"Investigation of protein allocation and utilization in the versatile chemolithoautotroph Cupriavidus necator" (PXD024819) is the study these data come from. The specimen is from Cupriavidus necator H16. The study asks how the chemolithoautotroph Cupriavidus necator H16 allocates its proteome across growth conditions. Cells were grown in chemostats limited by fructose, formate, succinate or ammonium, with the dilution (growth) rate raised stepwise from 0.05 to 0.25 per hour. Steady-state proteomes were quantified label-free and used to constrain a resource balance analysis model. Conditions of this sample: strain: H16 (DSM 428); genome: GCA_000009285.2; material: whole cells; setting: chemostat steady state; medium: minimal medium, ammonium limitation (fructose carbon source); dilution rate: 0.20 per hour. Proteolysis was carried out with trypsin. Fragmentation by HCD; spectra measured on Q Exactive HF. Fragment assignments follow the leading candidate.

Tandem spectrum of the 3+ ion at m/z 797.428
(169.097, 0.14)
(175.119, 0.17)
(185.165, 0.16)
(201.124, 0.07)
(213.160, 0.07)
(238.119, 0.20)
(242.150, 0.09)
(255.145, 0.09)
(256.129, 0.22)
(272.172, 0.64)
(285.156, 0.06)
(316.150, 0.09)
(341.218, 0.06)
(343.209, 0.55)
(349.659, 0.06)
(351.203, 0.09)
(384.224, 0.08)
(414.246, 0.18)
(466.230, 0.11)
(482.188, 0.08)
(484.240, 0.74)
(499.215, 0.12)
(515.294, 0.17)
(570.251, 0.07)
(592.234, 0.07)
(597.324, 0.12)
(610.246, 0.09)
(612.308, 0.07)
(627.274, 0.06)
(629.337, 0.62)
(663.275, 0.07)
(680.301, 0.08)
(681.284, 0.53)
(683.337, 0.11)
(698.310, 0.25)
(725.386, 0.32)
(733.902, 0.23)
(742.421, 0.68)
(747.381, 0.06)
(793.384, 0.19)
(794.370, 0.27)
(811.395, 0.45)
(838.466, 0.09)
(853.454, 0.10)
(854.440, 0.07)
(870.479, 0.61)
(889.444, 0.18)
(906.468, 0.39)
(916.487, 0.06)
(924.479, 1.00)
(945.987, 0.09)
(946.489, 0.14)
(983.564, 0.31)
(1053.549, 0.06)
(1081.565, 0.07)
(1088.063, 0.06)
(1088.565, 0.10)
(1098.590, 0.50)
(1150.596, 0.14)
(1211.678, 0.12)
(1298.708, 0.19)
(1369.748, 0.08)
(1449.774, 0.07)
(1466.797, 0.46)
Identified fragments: 175.119 (y1) | 272.172 (y2) | 343.209 (y3) | 414.246 (y4) | 515.294 (y5) | 629.337 (y6) | 742.421 (y7) | 870.479 (y8) | 983.564 (y9) | 1098.590 (y10) | 1211.678 (y11) | 1298.708 (y12) | 1369.748 (y13) | 1466.797 (y14) | 733.902 (y14++) | 499.215 (b5) | 627.274 (b6) | 698.310 (b7) | 811.395 (b8) | 924.479 (b9) | 612.308 (y6-NH3) | 853.454 (y8-NH3) | 1081.565 (y10-NH3) | 1449.774 (y14-NH3) | 838.466 (y16-NH3++) | 482.188 (b5-NH3) | 610.246 (b6-NH3) | 680.301 (b7-H2O) | 681.284 (b7-NH3) | 793.384 (b8-H2O) | 794.370 (b8-NH3) | 906.468 (b9-H2O) | 255.145 (a3) | 169.097 (PA internal) | 201.124 (SL internal) | 238.119 (PAS-H2O internal) | 242.150 (LQ internal) | 256.129 (PAS internal) | 316.150 (SLD internal) | 484.240 (PASLD internal) | 570.251 (PGDTQA internal) | 597.324 (PASLDL internal)
Call: QPGDTQALIPASLDLQLNTAAPR
Certainty: confident
PTMs: none
Calculated mass: 2389.2601 Da
Explained intensity: 84%
Cleavages seen: 18 of 22
Source protein: Glucose-6-phosphate 1-dehydrogenase (zwf2, Q0K136)
Residues: 399-421
Order not fixed by the main ion series: Q1-T5